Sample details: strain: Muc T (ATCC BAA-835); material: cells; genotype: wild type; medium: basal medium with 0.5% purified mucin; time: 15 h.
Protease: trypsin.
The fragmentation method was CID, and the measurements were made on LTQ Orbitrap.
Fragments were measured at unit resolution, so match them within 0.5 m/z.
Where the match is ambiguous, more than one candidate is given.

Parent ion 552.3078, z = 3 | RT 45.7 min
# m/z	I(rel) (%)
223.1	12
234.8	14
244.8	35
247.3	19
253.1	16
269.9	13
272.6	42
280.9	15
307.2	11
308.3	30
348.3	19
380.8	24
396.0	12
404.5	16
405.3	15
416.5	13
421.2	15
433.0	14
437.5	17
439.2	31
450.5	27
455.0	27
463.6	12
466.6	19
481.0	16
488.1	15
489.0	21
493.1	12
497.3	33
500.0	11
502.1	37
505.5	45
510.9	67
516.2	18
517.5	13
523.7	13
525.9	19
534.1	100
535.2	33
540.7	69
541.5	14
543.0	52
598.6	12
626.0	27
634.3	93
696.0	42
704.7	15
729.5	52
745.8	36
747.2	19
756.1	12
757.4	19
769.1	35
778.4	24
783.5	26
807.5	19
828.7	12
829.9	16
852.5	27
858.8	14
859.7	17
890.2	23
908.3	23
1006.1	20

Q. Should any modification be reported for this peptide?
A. Negative.

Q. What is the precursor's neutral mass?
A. Using (m/z − 1.00728) × 3, the mass is 1653.902 Da.

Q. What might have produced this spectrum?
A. {"VFDKVFATLETGLSK": "99%"}

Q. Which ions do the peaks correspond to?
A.
- 534.1: y10^2
- 634.3: y6
- 505.5: y5
- 455.0: b8^2
- 778.4: y14^2
- 247.3: b2
- 807.5: b7
- 404.5: b7^2 or y4

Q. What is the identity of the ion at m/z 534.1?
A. The peak at m/z 534.1 is y10^2: the last 10 residues (FATLETGLSK), charge 2+.